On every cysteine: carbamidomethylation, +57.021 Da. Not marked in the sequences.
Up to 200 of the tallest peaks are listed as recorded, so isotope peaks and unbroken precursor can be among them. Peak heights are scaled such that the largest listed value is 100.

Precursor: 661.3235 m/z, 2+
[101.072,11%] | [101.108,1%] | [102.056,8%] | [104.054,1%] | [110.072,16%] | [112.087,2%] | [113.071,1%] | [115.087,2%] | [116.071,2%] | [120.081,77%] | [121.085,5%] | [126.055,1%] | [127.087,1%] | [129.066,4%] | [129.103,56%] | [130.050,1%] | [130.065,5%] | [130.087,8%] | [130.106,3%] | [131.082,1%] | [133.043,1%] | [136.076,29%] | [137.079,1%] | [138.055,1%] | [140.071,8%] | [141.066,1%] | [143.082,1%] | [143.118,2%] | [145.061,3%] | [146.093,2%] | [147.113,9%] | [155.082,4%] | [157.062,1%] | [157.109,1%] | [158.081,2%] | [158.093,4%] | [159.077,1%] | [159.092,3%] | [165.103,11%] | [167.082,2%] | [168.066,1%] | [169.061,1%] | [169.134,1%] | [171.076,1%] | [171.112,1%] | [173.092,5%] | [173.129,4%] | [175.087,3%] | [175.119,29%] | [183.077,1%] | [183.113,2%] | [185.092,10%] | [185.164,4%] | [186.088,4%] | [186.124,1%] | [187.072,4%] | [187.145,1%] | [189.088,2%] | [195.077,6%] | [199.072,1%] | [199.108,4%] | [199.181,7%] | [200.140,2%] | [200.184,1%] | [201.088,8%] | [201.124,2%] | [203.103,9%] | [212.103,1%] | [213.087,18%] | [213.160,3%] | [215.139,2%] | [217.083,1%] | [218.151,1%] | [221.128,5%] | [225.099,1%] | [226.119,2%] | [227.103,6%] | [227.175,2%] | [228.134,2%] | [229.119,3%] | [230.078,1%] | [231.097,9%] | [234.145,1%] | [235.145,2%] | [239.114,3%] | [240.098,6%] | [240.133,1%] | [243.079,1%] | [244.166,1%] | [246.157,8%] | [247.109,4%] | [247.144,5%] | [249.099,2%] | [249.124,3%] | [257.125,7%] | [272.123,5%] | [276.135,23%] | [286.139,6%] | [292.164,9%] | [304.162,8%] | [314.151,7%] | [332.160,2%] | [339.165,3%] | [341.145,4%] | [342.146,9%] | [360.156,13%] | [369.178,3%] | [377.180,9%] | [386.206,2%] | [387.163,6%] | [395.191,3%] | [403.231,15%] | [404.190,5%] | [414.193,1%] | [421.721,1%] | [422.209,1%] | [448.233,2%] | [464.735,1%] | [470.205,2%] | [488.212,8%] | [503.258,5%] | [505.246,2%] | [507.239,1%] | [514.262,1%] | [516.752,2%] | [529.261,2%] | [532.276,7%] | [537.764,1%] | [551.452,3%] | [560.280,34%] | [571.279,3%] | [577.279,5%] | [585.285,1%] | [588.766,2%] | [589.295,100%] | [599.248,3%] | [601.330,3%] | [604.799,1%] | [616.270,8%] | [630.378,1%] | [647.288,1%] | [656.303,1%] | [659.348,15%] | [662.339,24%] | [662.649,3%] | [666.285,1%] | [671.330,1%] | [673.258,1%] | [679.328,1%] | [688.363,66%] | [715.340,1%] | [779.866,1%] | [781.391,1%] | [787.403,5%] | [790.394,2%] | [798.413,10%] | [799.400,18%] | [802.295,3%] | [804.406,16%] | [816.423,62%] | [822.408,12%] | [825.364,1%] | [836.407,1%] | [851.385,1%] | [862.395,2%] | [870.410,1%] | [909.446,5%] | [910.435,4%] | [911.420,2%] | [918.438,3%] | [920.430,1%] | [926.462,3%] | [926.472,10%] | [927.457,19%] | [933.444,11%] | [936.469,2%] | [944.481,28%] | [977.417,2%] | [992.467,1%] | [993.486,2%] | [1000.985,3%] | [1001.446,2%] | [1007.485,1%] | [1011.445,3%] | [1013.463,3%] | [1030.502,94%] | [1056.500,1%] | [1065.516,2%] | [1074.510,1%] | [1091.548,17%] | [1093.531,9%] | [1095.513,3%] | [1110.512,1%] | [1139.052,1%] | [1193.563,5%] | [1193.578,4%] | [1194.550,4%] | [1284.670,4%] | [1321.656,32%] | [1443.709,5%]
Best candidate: ETFQQVGEVER
Estimated probability: 99%
Mods: none | Theoretical neutral mass: 1320.6310 Da | Mass error: +1.1 ppm | Share of listed intensity explained: 47% | Bonds covered: 9 of 10 | Source protein: RNA-binding protein, putative (Tb09.211.4540, Q38D54) | Neutral mass: 1320.632 Da
What each peak is:
175.119,y1
304.162,y2
403.231,y3
532.276,y4
589.295,y5
688.363,y6
816.423,y7
944.481,y8
1091.548,y9
231.097,b2
157.109,y1-H2O
158.093,y1-NH3
386.206,y3-NH3
514.262,y4-H2O
571.279,y5-H2O
798.413,y7-H2O
799.400,y7-NH3
926.472,y8-H2O
927.457,y8-NH3
537.764,y9-NH3(2+)
213.087,b2-H2O
360.156,b3-H2O
488.212,b4-H2O
616.270,b5-H2O
715.340,b6-H2O
102.056,a1
203.103,a2
159.077,internal GE-CO
169.061,internal GE-H2O
187.072,internal GE
200.140,internal QV-CO
201.124,internal EV-CO
221.128,internal TF-CO
228.134,internal QV
229.119,internal EV
249.124,internal TF
257.125,internal QQ
276.135,internal FQ
286.139,internal VGE
377.180,internal TFQ
404.190,internal FQQ
101.072,imm(Q)
112.087,imm(R-NH3)
120.081,imm(F)
121.085,imm(F) M+1

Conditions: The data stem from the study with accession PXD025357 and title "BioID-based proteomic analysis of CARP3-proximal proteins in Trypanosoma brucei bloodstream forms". The sample was prepared from Trypanosoma brucei. Proteolysis was carried out with trypsin. Measured on Q Exactive. Fragments with a clear isotope pattern were recalculated as singly charged ions.